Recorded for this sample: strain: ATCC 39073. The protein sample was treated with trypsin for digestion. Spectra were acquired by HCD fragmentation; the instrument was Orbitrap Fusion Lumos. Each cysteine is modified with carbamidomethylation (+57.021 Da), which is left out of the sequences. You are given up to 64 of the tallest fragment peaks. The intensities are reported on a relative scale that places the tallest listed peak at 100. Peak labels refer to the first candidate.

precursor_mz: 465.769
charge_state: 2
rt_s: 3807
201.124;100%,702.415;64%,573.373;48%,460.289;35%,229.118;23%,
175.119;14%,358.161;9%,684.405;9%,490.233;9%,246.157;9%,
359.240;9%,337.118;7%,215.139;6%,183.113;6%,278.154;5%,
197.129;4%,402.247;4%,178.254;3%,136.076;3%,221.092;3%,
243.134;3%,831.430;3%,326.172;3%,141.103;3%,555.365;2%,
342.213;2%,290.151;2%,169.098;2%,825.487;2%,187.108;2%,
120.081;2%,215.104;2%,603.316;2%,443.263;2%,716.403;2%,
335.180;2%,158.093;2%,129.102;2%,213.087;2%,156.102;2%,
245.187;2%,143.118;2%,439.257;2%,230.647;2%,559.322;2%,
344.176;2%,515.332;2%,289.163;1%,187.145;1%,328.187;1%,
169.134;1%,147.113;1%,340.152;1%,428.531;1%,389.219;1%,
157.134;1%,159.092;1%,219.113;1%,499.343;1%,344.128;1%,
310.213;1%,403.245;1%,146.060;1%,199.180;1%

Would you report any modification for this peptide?
No, none to report.

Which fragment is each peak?
y1 = 175.119, y2 = 246.157, y3 = 359.240, y4 = 460.289, y4++ = 230.647, y5 = 573.373, y6 = 702.415, b2 = 229.118, b3 = 358.161, y1-NH3 = 158.093, y3-NH3 = 342.213, y4-NH3 = 443.263, y5-H2O = 555.365, y6-H2O = 684.405, b3-H2O = 340.152, a2 = 201.124, int. LT-CO = 187.145, int. LT-H2O = 197.129, int. LT = 215.139, int. LE = 243.134

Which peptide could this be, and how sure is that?
#1 DLELTLAR - 90%
Likely co-fragmented peptide: VDLLPDMK/2 at m/z 465.75, with y1 = 147.113, b2 = 215.104, y2 = 278.154, b3 = 328.187, y4 = 490.233, y5 = 603.316, y6 = 716.403, y7 = 831.430